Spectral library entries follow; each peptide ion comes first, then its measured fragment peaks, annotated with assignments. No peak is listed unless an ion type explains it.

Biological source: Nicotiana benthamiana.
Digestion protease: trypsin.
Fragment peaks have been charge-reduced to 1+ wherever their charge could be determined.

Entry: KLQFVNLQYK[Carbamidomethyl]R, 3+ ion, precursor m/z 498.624
101.07 65 imm Q
120.08 29 imm F
136.08 45 imm Y
175.12 67 y1
242.15 28 internal-LQ
276.13 11 internal-QF
360.23 19 y2
370.24 13 b3
517.31 38 b4
523.30 100 y3
616.38 26 b5
634.33 34 y4-NH3
651.36 87 y4
713.40 16 b6-NH3
730.42 30 b6
764.44 39 y5
861.46 11 y6-NH3
878.48 34 y6
977.55 15 y7
Assignment confidence: 0.90

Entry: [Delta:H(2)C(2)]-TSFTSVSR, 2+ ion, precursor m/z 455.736
100.08 5 a1
120.08 40 imm F
158.09 6 y1-NH3
175.12 21 y1
187.11 40 a2
197.09 20 b2-H2O
207.11 17 internal-SF-CO
215.10 34 b2
235.11 8 internal-SF
262.15 6 y2
344.16 6 b3-H2O
361.22 6 y3
383.20 6 y7-H2O^2
448.25 36 y4
549.30 100 y5
678.36 5 y6-H2O
696.37 86 y6
783.40 21 y7
Assignment confidence: 0.85

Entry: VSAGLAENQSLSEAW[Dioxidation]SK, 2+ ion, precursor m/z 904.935
169.10 15 b2-H2O
187.11 13 b2
216.10 20 internal-QS
234.14 23 y2
242.15 23 internal-AGL
311.17 28 internal-QSL-H2O
315.17 26 b4
329.18 36 internal-QSL
400.25 31 a5
428.25 15 b5
435.19 14 y3-NH3
452.21 25 y3
523.25 42 y4
652.29 49 y5
739.33 90 y6
852.41 41 y7
939.44 73 y8
1050.47 17 y9-NH3
1067.50 26 y9
1181.54 66 y10
1292.57 18 y11-H2O
1310.58 72 y11
1363.60 14 y12-H2O
1381.62 100 y12
Assignment confidence: 0.90

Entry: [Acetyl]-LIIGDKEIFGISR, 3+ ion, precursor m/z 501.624
120.08 18 imm F
128.11 100 a1
175.12 9 y1
241.19 71 a2
244.13 5 internal-DK
245.12 4 y2-NH3
251.18 5 b2-H2O
262.15 9 y2
269.19 26 b2
301.15 5 internal-GDK
375.24 5 y3
414.23 6 internal-IGDK
430.19 8 internal-GDKE
432.26 40 y4
579.32 69 y5
656.36 8 b12-NH3^2
692.41 42 y6
793.45 3 b7-H2O
803.44 4 y7-H2O
811.46 4 b7
821.45 47 y7
949.55 15 y8
1064.57 5 y9
1121.59 27 y10
1216.67 4 y11-H2O
1234.68 43 y11
1347.76 6 y12
Assignment confidence: 0.85